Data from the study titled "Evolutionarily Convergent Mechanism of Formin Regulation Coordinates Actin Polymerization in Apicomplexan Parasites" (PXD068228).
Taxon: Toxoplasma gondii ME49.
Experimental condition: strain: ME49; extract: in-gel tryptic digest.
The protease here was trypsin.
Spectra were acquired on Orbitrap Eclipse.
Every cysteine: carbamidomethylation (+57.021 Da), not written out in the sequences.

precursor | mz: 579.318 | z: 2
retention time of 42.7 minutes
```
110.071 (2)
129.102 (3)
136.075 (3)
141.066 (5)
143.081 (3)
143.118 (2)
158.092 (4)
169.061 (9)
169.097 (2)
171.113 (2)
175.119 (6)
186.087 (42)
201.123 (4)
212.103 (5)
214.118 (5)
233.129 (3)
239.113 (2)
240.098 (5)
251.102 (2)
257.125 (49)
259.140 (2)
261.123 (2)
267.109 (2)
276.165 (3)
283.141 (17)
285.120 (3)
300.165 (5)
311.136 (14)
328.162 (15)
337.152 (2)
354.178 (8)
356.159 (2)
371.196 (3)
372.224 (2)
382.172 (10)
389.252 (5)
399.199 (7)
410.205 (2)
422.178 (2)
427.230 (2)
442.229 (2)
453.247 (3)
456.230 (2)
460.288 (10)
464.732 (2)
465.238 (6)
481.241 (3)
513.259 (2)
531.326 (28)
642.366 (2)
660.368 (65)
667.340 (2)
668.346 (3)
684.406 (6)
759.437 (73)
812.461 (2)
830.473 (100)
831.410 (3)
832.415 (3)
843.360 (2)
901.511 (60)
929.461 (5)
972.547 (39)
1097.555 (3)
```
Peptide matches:
* ANAAAVEAAITR, probability 0.98
PTMs: none
Formula: C48H84N16O17
Explained intensity: 83%
Cleavages seen: 10 of 11
From protein: Uncharacterized protein (TGME49_323100, S8G8C4)
Protein positions: 100-111
Precursor neutral mass: 1156.621 Da
Residues whose order the peaks leave open: A1-N2
What each peak is: y1 = 175.119, y2 = 276.165, y3 = 389.252, y4 = 460.288, y5 = 531.326, y6 = 660.368, y7 = 759.437, y8 = 830.473, y9 = 901.511, y10 = 972.547, b2 = 186.087, b3 = 257.125, b4 = 328.162, b5 = 399.199, y2-NH3 = 259.140, y3-NH3 = 372.224, y8-H2O = 812.461, b2-NH3 = 169.061, b3-H2O = 239.113, b3-NH3 = 240.098, b4-NH3 = 311.136, b5-NH3 = 382.172, b6-NH3 = 481.241, a2 = 158.092, a4 = 300.165, int(AA) = 143.081, int(AV-CO) = 143.118, int(AV) = 171.113, int(AAA) = 214.118